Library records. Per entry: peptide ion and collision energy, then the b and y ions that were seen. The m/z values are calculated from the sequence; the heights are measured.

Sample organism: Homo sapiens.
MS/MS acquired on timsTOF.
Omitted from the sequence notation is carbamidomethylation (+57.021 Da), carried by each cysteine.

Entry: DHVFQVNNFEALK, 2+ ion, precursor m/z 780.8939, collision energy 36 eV
* 253.093 62 = b2
* 260.197 65 = y2
* 331.234 22 = y3
* 352.162 100 = b3
* 499.230 27 = b4
* 607.345 34 = y5
* 627.289 39 = b5
* 721.388 26 = y6
* 726.357 71 = b6
* 835.431 25 = y7
* 934.499 18 = y8
* 954.443 15 = b8
* 1062.558 21 = y9
* 1101.511 19 = b9
* 1209.626 17 = y10
* 1301.591 33 = b11
* 1308.695 47 = y11

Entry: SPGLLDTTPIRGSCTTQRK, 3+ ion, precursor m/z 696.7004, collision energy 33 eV
* 652.349 100 = y11²⁺
* 785.404 69 = b8
* 867.452 89 = y15²⁺
* 923.994 34 = y16²⁺
* 937.452 84 = y8
* 971.494 50 = b18²⁺
* 1093.553 19 = y9

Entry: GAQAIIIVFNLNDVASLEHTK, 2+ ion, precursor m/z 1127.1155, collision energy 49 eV
* 257.124 55 = b3
* 328.162 72 = b4
* 385.219 100 = y3
* 441.246 75 = b5
* 514.262 40 = y4
* 554.330 68 = b6
* 667.414 75 = b7
* 714.378 32 = y6
* 766.482 32 = b8
* 785.415 42 = y7
* 884.484 49 = y8
* 913.551 48 = b9
* 1027.594 24 = b10
* 1113.553 43 = y10
* 1226.638 67 = y11
* 1369.747 62 = b13
* 1487.749 47 = y13
* 1586.817 53 = y14

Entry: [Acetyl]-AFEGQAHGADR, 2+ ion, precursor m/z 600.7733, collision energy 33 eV
* 390.166 68 = b3
* 418.204 92 = y4
* 447.187 69 = b4
* 555.263 83 = y5
* 575.246 80 = b5
* 626.300 80 = y6
* 646.283 30 = b6
* 754.359 100 = y7
* 783.342 49 = b7
* 811.381 75 = y8
* 911.401 80 = b9
* 940.423 65 = y9
* 1026.428 66 = b10

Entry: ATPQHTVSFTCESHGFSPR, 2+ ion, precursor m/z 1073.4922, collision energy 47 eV
* 535.262 53 = b5
* 700.353 53 = y6
* 735.378 71 = b7
* 787.385 53 = y7
* 969.479 100 = b9
* 1324.574 55 = y11
* 1611.722 30 = y14

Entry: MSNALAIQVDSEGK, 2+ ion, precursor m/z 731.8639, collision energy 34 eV
* 333.123 10 = b3
* 404.160 21 = b4
* 420.209 21 = y4
* 517.244 100 = b5
* 535.236 27 = y5
* 588.281 28 = b6
* 634.304 24 = y6
* 701.365 53 = b7
* 762.363 40 = y7
* 829.424 25 = b8
* 875.447 41 = y8
* 928.492 16 = b9
* 946.484 43 = y9
* 1059.568 26 = y10
* 1130.605 16 = y11
* 1244.648 13 = y12
* 1316.615 17 = b13
* 1331.680 14 = y13

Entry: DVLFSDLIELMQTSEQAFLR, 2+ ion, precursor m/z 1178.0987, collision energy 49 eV
* 328.187 73 = b3
* 435.271 79 = y3
* 475.255 57 = b4
* 506.309 79 = y4
* 562.287 96 = b5
* 634.367 69 = y5
* 677.314 78 = b6
* 763.410 59 = y6
* 790.398 78 = b7
* 850.442 67 = y7
* 903.482 100 = b8
* 1032.525 41 = b9
* 1079.548 57 = y9
* 1145.609 33 = b10
* 1210.589 50 = y10
* 1452.715 45 = y12
* 1505.756 31 = b13

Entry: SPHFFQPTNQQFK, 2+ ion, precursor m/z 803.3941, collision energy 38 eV
* 294.181 41 = y2
* 469.219 30 = b4
* 550.298 51 = y4
* 616.288 97 = b5
* 744.346 57 = b6
* 765.389 48 = y6
* 862.442 72 = y7
* 990.500 33 = y8
* 1137.569 59 = y9
* 1184.548 68 = b10
* 1284.637 100 = y10
* 1459.675 54 = b12

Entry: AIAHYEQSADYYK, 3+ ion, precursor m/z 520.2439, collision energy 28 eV
* 310.176 33 = y2
* 393.224 51 = b4
* 407.198 88 = b7²⁺
* 450.714 48 = b8²⁺
* 473.239 48 = y3
* 486.233 100 = b9²⁺
* 556.288 58 = b5
* 588.266 92 = y4
* 652.283 12 = y10²⁺
* 659.304 12 = y5
* 685.330 70 = b6
* 687.802 89 = y11²⁺
* 744.344 58 = y12²⁺
* 746.336 68 = y6
* 813.389 58 = b7
* 874.394 17 = y7
* 900.421 37 = b8
* 971.458 19 = b9
* 1003.437 39 = y8
* 1086.485 21 = b10
* 1166.500 40 = y9
* 1249.548 28 = b11

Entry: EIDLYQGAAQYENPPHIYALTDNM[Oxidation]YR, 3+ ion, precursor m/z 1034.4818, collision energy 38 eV
* 358.161 93 = b3
* 471.245 23 = b4
* 634.308 45 = b5
* 755.361 86 = y12²⁺
* 762.367 53 = b6
* 803.888 100 = y13²⁺
* 890.425 62 = b8
* 961.463 33 = b9
* 1006.962 65 = y16²⁺
* 1070.991 73 = y17²⁺
* 1106.510 58 = y18²⁺
* 1142.029 36 = y19²⁺
* 1170.539 33 = y20²⁺
* 1234.569 53 = y21²⁺
* 1495.670 30 = b13

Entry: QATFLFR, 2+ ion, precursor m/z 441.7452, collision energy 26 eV
* 301.151 8 = b3
* 322.187 30 = y2
* 435.271 100 = y3
* 582.340 40 = y4
* 683.388 39 = y5
* 708.372 20 = b6
* 754.425 22 = y6

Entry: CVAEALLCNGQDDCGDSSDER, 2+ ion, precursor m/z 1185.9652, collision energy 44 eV
* 304.162 100 = y2
* 506.221 49 = y4
* 531.223 32 = b5
* 644.307 47 = b6
* 757.391 76 = b7
* 925.332 28 = y8
* 1031.465 81 = b9
* 1454.508 61 = y13

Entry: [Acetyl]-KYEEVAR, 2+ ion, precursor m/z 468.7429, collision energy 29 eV
* 345.224 32 = y3
* 463.219 10 = b3
* 474.267 23 = y4
* 592.261 15 = b4
* 603.310 100 = y5
* 691.330 32 = b5
* 766.373 69 = y6

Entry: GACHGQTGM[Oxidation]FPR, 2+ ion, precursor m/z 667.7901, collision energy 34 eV
* 272.172 100 = y2
* 289.096 44 = b3
* 419.240 29 = y3
* 426.155 43 = b4
* 483.177 63 = b5
* 611.235 55 = b6
* 623.297 47 = y5
* 712.283 51 = b7
* 724.345 44 = y6
* 769.305 32 = b8
* 852.403 39 = y7
* 909.425 18 = y8
* 916.340 48 = b9
* 1046.484 54 = y9
* 1063.408 44 = b10